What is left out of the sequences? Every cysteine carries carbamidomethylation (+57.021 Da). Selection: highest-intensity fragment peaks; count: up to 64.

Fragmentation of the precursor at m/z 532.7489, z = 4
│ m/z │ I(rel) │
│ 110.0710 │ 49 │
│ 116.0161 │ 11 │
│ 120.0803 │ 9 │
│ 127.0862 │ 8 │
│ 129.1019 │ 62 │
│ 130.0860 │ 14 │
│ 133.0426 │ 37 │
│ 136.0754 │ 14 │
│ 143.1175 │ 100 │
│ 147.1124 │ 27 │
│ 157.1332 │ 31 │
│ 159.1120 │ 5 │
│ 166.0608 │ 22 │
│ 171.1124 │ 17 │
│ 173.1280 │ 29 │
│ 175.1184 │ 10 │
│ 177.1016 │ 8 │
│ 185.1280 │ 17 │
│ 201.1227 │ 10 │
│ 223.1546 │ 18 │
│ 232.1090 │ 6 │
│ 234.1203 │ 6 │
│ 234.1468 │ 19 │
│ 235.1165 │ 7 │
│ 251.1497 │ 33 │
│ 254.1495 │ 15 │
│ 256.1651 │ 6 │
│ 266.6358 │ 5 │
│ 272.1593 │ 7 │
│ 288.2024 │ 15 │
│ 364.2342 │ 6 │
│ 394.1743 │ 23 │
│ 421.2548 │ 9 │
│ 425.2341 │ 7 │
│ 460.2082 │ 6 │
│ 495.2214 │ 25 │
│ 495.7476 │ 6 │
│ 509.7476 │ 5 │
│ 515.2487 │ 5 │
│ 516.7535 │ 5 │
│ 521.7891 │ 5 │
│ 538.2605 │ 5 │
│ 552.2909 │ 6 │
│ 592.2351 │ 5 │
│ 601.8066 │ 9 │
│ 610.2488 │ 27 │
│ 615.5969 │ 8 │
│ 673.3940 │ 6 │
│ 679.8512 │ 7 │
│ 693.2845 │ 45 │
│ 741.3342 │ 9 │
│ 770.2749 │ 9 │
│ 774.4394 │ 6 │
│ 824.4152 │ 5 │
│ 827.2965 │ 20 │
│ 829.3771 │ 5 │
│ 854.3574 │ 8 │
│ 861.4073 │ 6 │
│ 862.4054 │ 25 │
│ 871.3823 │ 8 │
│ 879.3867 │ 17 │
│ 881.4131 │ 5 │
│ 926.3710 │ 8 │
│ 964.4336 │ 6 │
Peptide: GIIHINKEHCVGCDTCSK (confidence 0.99)
Modifications: only the fixed ones | Elemental formula: C86H142N28O29S3 | Error: +0.2 ppm | Explained intensity: 51% | Bond coverage: 12 of 17 | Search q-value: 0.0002 | Precursor neutral mass: 2126.966 Da | Order not fixed by the main ion series: G1-I2, I5-H9
Matched peaks: imm. H = 110.07, y1-H2O+ = 129.10, y1-NH3+ = 130.09, imm. C(cam) = 133.04, a2+ = 143.12, y1+ = 147.11, b2+ = 171.11, y2+ = 234.15, int IIH = 364.23, y3+ = 394.17, b4+ = 421.25, y4+ = 495.22, b9++ = 521.79, y5-H2O+ = 592.24, b10++ = 601.81, y5+ = 610.25, y15+++ = 615.60, b12++ = 679.85, y6+ = 770.27, y7+ = 827.30, y14++ = 854.36, y8+ = 926.37

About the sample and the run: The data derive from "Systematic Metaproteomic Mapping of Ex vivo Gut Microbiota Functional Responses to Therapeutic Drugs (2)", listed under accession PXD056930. Peptides were generated by digestion with trypsin. Spectra were acquired by HCD fragmentation; the instrument was Orbitrap Exploris 480.